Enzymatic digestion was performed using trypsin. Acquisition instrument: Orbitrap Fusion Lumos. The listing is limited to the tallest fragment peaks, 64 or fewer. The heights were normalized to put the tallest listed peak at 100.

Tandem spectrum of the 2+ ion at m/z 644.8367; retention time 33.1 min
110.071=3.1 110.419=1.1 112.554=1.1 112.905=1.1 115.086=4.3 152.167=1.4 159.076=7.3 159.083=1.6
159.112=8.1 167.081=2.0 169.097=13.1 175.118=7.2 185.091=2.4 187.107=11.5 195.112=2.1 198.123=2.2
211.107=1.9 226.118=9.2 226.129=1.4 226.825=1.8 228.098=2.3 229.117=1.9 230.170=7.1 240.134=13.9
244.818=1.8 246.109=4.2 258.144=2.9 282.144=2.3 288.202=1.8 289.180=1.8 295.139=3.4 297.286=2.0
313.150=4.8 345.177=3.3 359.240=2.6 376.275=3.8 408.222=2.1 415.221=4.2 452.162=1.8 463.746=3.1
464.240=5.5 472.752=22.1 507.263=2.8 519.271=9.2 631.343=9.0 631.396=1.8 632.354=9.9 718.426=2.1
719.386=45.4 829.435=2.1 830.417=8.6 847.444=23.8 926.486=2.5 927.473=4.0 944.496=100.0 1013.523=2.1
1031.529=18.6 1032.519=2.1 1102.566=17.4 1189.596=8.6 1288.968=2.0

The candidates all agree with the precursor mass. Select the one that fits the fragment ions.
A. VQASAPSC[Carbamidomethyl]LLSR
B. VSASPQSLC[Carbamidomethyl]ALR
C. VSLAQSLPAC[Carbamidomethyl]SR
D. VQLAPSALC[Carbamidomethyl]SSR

VSASPQSLC[Carbamidomethyl]ALR, option B. b and y ions matched to peaks: 2 for A, 15 for B, 4 for C and 2 for D.

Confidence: secure, 99%
Peak assignments:
| m/z | ion |
|---|---|
| 175.118 | y1 |
| 288.202 | y2 |
| 359.240 | y3 |
| 519.271 | y4 |
| 632.354 | y5 |
| 719.386 | y6 |
| 847.444 | y7 |
| 944.496 | y8 |
| 472.752 | y8^2+ |
| 1031.529 | y9 |
| 1102.566 | y10 |
| 1189.596 | y11 |
| 187.107 | b2 |
| 258.144 | b3 |
| 345.177 | b4 |
| 829.435 | y7-H2O |
| 830.417 | y7-NH3 |
| 415.221 | y7-H2O^2+ |
| 926.486 | y8-H2O |
| 927.473 | y8-NH3 |
| 463.746 | y8-H2O^2+ |
| 464.240 | y8-NH3^2+ |
| 1013.523 | y9-H2O |
| 507.263 | y9-H2O^2+ |
| 169.097 | b2-H2O |
| 240.134 | b3-H2O |
| 159.112 | a2 |
| 159.076 | int SA |
| 167.081 | int SP-H2O |
| 185.091 | int SP |
| 198.123 | int PQ-CO |
| 226.118 | int PQ |
| 228.098 | int SAS-H2O |
| 246.109 | int SAS |
| 295.139 | int SPQ-H2O |
| 313.150 | int SPQ |